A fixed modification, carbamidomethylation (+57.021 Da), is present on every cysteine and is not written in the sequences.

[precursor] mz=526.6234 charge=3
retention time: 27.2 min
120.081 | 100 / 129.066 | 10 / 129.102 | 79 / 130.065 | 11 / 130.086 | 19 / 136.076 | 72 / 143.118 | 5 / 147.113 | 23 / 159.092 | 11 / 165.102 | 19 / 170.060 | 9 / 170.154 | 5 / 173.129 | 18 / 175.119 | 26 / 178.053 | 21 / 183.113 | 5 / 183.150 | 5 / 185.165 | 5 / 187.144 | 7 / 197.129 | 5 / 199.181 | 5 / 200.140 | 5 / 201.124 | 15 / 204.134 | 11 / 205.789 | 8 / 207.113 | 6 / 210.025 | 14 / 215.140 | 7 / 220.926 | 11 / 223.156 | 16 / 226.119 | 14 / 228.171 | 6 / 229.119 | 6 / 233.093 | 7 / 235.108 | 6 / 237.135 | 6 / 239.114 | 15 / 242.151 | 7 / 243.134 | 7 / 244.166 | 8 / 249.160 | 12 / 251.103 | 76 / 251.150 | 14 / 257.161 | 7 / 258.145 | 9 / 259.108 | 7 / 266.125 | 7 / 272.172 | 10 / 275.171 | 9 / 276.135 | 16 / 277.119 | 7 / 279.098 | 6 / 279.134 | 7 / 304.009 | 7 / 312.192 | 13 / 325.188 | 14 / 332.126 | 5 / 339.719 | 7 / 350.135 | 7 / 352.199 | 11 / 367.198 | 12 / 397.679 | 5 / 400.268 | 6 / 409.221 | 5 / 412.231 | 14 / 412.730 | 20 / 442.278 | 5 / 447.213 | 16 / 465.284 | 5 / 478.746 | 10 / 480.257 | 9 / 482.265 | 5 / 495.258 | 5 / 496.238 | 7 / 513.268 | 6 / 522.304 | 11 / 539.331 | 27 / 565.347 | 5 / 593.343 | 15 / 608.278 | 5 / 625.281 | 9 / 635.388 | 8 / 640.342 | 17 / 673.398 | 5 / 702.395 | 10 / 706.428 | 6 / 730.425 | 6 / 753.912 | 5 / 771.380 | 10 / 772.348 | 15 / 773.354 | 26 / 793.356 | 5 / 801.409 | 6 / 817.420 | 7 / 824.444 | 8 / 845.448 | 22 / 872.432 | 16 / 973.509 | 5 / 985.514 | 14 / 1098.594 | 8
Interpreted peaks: 147.113 is y(1)+ | 275.171 is y(2)+ | 412.231 is y(3)+ | 640.342 is y(5)+ | 771.380 is y(6)+ | 872.432 is y(7)+ | 985.514 is y(8)+ | 1098.594 is y(9)+ | 753.912 is y(13)++ | 129.066 is b(2)+ | 242.151 is b(3)+ | 480.257 is b(5)+ | 593.343 is b(6)+ | 706.428 is b(7)+ | 129.102 is y(1)-H2O+ | 130.086 is y(1)-NH3+ | 257.161 is y(2)-H2O+ | 258.145 is y(2)-NH3+ | 325.188 is b(4)-H2O+ | 565.347 is a(6)+
Candidate peptides:
- AGLTHIITMDLHQK [75%]
- AGLTHLITMDLHQK [20%]
The I/L forms fit the peaks equally well.
Measured neutral mass: 1576.848 Da
Another precursor seems to contribute: DYFEEYGK (2+, m/z 525.73): 204.134 is y(2)+ | 279.098 is b(2)+ | 367.198 is y(3)+ | 496.238 is y(4)+ | 625.281 is y(5)+ | 772.348 is y(6)+

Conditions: Sample species: Homo sapiens. Sample conditions: material: oocyte (single cell); time: germinal vesicle stage; treatment: none (immature). Protease for the digest: trypsin. Tandem mass spectra were obtained on Q Exactive HF by means of HCD fragmentation.